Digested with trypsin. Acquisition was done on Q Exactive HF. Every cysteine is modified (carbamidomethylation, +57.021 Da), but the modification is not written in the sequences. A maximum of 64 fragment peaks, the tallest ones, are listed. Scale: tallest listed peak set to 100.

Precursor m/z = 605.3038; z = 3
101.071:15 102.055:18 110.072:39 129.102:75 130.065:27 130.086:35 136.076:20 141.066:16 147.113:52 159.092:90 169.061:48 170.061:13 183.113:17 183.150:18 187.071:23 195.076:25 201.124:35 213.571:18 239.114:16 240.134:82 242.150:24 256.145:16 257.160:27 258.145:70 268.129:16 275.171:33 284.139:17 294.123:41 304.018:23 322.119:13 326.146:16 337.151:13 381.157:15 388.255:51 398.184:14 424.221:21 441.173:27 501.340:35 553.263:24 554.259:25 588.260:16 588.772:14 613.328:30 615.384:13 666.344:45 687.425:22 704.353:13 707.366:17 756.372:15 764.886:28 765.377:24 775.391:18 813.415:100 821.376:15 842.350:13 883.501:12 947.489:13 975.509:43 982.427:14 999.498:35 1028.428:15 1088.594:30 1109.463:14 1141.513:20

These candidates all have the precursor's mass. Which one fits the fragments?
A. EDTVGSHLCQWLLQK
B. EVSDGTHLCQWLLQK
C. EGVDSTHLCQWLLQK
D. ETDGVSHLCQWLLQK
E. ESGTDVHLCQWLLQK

Option C: EGVDSTHLCQWLLQK.

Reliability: secure
Peak annotations: 101.07 = immonium Q | 102.06 = a1 | 110.07 = immonium H | 129.10 = y1-H2O | 130.09 = y1-NH3 | 147.11 = y1 | 159.09 = immonium W | 169.06 = b2-H2O | 187.07 = b2 | 239.11 = internal TH | 242.15 = internal LQ | 257.16 = y2-H2O | 258.15 = a3 | 268.13 = b3-H2O | 275.17 = y2 | 326.15 = internal STH | 388.26 = y3 | 441.17 = internal DSTH | 501.34 = y4 | 588.26 = internal LCQW | 613.33 = y9^2 | 687.43 = y5 | 707.37 = y11^2 | 756.37 = y12-NH3^2 | 764.89 = y12^2 | 821.38 = b8-H2O | 975.51 = y7 | 1088.59 = y8 | 1109.46 = b10-H2O
Likely co-fragmented peptide: NPWFLENYK/2 at m/z 605.80, with 398.18 = b3 | 424.22 = y3 | 553.26 = y4 | 666.34 = y5 | 813.42 = y6 | 999.50 = y7